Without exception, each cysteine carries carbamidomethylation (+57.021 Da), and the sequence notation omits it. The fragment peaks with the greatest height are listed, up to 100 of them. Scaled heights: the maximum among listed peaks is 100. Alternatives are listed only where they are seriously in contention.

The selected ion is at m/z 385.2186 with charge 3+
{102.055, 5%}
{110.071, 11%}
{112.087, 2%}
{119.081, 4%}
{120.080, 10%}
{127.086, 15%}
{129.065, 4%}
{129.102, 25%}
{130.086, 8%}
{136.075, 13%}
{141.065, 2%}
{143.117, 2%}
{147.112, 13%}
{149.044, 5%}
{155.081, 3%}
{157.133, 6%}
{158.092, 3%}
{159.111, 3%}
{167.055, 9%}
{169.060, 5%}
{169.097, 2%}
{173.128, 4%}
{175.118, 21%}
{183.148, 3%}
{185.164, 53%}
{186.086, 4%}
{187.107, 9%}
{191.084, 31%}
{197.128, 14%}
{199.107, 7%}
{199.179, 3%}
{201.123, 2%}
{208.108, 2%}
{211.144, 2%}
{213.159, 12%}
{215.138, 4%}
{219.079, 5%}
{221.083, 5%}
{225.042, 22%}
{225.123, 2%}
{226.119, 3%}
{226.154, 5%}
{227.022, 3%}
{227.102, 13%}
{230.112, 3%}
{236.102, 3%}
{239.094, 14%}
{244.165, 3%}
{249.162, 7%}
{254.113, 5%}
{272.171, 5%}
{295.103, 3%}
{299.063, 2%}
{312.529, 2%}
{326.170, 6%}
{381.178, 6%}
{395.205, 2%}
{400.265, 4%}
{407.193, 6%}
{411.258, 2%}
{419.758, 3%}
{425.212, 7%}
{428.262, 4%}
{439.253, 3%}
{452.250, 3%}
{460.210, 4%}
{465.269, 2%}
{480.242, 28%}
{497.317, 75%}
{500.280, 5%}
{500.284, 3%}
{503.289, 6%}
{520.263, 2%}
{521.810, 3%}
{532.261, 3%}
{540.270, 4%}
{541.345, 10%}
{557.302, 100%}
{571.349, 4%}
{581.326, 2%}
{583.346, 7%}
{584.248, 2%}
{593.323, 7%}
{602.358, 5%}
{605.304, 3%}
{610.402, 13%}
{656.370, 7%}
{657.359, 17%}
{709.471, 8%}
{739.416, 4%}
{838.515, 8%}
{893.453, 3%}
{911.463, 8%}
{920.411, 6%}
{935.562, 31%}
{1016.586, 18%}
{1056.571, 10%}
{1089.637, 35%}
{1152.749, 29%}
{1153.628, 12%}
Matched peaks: y4 497.317; a2 191.084; y8 935.562; b5-64 480.242; y1 175.118; y5 610.402; parent 1153.628; y6 709.471; y7 838.515; y4^2+ 249.162; b6-64 593.323; b4-64 381.178; int PEV 326.170; b2 219.079; y2 272.171; imm(E) 102.055; y3 400.265; int PEVL 439.253; b2-64 155.081; y7^2+ 419.758; y1-17 158.092; imm(R-17) 112.087; y8^3+ 312.529
Hits: {"M[Oxidation]APEVLPKPR": "99%"}
Modifications: oxidation on M1
Chemical formula: C51H88N14O14S
Monoisotopic mass: 1152.6325 Da
Precursor error: +1.3 ppm
Backbone bonds with an ion: 8 of 9
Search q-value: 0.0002
Protein: Cytochrome c oxidase subunit 6C (COX6C, P09669)
Residues: 1-10
Species: Homo sapiens
Neutral mass: 1152.634 Da
Order not fixed by the main ion series: M1-A2

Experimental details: Taxon: Homo sapiens. Cleavage enzyme: trypsin. Data were collected on Q Exactive. Fragments with a clear isotope pattern were recalculated as singly charged ions.